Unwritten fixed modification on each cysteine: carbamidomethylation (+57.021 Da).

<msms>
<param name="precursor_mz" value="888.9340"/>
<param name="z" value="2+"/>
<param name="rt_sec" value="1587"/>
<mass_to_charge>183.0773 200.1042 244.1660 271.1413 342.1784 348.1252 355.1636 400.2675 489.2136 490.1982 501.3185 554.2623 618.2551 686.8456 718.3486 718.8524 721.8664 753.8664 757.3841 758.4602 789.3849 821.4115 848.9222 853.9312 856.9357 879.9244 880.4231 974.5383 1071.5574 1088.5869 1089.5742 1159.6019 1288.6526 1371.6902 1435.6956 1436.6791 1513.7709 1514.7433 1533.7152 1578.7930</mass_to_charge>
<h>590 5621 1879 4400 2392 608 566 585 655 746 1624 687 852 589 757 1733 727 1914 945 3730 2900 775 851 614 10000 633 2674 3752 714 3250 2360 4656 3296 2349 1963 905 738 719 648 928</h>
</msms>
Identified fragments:
m/z 244.17: y2 +PK
m/z 400.27: y3 +R
m/z 501.32: y4 +T
m/z 758.46: y7 +GSL
m/z 974.54: y9 +SE
m/z 1088.59: y10 +N
m/z 1159.60: y11 +A
m/z 1288.65: y12 +E
m/z 1435.70: y13 +M(ox)
m/z 718.35: y13^2
m/z 753.87: y14^2 +A
m/z 789.38: y15^2 +A
m/z 200.10: b2 +AQ
m/z 271.14: b3 +A
m/z 342.18: b4 +A
m/z 489.21: b5 +M(ox)
m/z 618.26: b6 +E
m/z 1533.72: b15
m/z 1071.56: y10-17
m/z 1371.69: y13-64
m/z 721.87: y14-64^2
m/z 1513.77: y15-64
m/z 757.38: y15-64^2
m/z 183.08: b2-17
m/z 554.26: b6-64
m/z 856.94: precursor-64^2
m/z 879.92: precursor-18^2
m/z 880.42: precursor-17^2
m/z 348.13: internal AM(ox)E
Candidate: AQAAM(ox)EANSEGSLTRPK, 0.99
Modifications: oxidation on M5
Mass error: +3.5 ppm
Explained intensity: 86%
Source protein: Complexin-1 (CPLX1, O14810)
Position in protein: 82-98
Species: Homo sapiens
Precursor neutral mass: 1775.853 Da
Order not fixed by the main ion series: A1-Q2, S9-E10, G11-L13, P16-K17

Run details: The sample derives from Homo sapiens. Frag. method: HCD.